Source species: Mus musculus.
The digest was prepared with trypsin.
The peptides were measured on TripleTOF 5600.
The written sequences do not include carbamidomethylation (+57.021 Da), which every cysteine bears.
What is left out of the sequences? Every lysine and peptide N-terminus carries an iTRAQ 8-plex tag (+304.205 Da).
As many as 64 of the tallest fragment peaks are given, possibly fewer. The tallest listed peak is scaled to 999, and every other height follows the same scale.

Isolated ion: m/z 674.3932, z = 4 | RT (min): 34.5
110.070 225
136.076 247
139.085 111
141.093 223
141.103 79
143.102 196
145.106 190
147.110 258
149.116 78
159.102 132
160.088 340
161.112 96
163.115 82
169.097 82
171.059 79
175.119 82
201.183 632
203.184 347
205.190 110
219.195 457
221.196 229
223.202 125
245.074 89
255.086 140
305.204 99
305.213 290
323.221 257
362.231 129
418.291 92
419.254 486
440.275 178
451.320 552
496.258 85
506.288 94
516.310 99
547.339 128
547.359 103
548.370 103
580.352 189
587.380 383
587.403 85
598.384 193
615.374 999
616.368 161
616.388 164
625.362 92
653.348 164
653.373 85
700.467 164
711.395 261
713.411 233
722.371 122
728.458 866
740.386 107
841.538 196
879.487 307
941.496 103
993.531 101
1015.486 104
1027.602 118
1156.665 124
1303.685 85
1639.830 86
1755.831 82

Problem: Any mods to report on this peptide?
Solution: Modifications to report: none.

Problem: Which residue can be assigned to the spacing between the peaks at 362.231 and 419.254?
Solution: The separation is 57.023, consistent with glycine (G) at residue mass 57.021.

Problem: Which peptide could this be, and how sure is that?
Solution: GGPVILADEIKNPAMEK, firm, 99%

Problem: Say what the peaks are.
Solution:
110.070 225 ?
136.076 247 ?
139.085 111 ?
141.093 223 ?
141.103 79 ?
143.102 196 ?
145.106 190 ?
147.110 258 ?
149.116 78 ?
159.102 132 ?
160.088 340 ?
161.112 96 ?
163.115 82 ?
169.097 82 ?
171.059 79 ?
175.119 82 ?
201.183 632 ?
203.184 347 ?
205.190 110 ?
219.195 457 ?
221.196 229 ?
223.202 125 ?
245.074 89 ?
255.086 140 ?
305.204 99 ?
305.213 290 tag ion
323.221 257 ?
362.231 129 b(1)
418.291 92 ?
419.254 486 b(2)
440.275 178 ?
451.320 552 y(1)
496.258 85 ?
506.288 94 ?
516.310 99 b(3)
547.339 128 ?
547.359 103 ?
548.370 103 ?
580.352 189 y(2)
587.380 383 a(4)
587.403 85 ?
598.384 193 ?
615.374 999 b(4)
616.368 161 ?
616.388 164 ?
625.362 92 ?
653.348 164 ?
653.373 85 ?
700.467 164 a(5)
711.395 261 y(3)
713.411 233 y(7)++
722.371 122 ?
728.458 866 b(5)
740.386 107 ?
841.538 196 b(6)
879.487 307 y(5)
941.496 103 ?
993.531 101 y(6)
1015.486 104 ?
1027.602 118 b(8)
1156.665 124 b(9)
1303.685 85 ?
1639.830 86 ?
1755.831 82 ?